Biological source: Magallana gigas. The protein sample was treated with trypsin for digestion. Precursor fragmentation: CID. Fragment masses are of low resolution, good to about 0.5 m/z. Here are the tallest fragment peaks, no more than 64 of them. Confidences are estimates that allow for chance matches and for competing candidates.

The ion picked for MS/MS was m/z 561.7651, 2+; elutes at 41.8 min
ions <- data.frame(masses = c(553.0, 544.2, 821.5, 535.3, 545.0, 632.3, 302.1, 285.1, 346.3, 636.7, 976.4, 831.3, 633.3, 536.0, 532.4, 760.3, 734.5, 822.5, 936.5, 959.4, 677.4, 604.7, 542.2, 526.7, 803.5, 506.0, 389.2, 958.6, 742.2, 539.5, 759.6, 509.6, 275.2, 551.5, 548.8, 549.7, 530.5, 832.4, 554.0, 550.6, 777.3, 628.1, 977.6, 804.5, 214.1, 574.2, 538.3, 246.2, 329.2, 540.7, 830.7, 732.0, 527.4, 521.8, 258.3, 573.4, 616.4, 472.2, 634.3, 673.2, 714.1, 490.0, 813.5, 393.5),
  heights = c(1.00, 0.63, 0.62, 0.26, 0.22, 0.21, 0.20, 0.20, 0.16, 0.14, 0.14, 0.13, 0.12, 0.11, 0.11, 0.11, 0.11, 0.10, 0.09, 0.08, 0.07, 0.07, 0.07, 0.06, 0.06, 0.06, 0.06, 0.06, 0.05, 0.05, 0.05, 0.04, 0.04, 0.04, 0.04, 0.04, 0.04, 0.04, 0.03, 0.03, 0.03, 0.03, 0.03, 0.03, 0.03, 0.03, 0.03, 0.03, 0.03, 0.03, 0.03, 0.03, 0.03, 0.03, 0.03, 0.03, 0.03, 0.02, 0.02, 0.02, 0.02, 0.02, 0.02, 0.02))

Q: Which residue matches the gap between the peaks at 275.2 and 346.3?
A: For a gap of 71.1, the match is alanine (A), with residue mass 71.0.

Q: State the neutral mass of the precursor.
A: Evaluating 2 × (m/z − 1.00728) gives 1121.516 Da.

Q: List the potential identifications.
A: WDSTTWAQK - confident

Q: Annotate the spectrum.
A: 275.2 (y2); 346.3 (y3); 532.4 (y4); 734.5 (y6); 821.5 (y7); 936.5 (y8); 302.1 (b2); 389.2 (b3); 777.3 (b6); 976.4 (b8); 329.2 (y3-NH3); 616.4 (y5-NH3); 803.5 (y7-H2O); 285.1 (b2-NH3); 472.2 (b4-H2O); 959.4 (b8-NH3); 553.0 (prec-H2O++); 804.5 (y7-H2O isotope); 822.5 (y7 isotope); 977.6 (b8 isotope)

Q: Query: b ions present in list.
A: b2, b3, b6 and b8.